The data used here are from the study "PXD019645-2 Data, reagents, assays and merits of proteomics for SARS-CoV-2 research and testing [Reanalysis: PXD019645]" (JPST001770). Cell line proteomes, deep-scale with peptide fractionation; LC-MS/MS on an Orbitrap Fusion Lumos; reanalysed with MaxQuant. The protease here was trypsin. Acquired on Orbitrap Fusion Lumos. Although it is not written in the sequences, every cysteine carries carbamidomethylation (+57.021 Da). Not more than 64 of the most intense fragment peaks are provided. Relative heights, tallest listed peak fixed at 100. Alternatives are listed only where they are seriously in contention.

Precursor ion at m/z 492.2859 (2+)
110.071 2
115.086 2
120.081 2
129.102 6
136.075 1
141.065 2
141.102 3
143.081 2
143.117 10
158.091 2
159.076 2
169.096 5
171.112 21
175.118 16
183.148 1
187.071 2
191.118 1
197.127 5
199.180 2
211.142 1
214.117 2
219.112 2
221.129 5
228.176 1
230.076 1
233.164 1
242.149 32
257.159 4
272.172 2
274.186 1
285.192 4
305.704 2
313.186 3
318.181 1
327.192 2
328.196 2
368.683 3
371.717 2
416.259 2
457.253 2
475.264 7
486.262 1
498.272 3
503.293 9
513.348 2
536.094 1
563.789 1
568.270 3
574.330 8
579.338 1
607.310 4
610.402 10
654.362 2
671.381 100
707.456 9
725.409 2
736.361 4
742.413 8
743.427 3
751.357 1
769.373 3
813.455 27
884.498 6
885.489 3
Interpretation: VAAAPASGALR
Conf.: 99%
Calculated mass: 982.5560 Da
Intensity explained: 71%
Bonds covered: 8 of 10
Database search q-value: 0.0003
Measured neutral mass: 982.557 Da
Residues whose order the peaks leave open: G8-L10
Fragment assignments:
110.071 2 ?
115.086 2 internal AA-CO
120.081 2 ?
129.102 6 ?
136.075 1 ?
141.065 2 internal AS-H2O
141.102 3 internal AP-CO
143.081 2 internal AA
143.117 10 a2+
158.091 2 y1-NH3+
159.076 2 internal AS
169.096 5 internal AP
171.112 21 b2+
175.118 16 y1+
183.148 1 ?
187.071 2 ?
191.118 1 ?
197.127 5 ?
199.180 2 ?
211.142 1 ?
214.117 2 internal AAA
219.112 2 ?
221.129 5 ?
228.176 1 ?
230.076 1 ?
233.164 1 ?
242.149 32 b3+
257.159 4 ?
272.172 2 ?
274.186 1 ?
285.192 4 a4+
305.704 2 ?
313.186 3 b4+
318.181 1 ?
327.192 2 y7-H2O++
328.196 2 ?
368.683 3 ?
371.717 2 y8++
416.259 2 y4+
457.253 2 ?
475.264 7 ?
486.262 1 y5-NH3+
498.272 3 ?
503.293 9 y5+
513.348 2 ?
536.094 1 ?
563.789 1 ?
568.270 3 ?
574.330 8 y6+
579.338 1 ?
607.310 4 ?
610.402 10 ?
654.362 2 ?
671.381 100 y7+
707.456 9 ?
725.409 2 ?
736.361 4 ?
742.413 8 y8+
743.427 3 ?
751.357 1 ?
769.373 3 ?
813.455 27 y9+
884.498 6 y10+
885.489 3 ?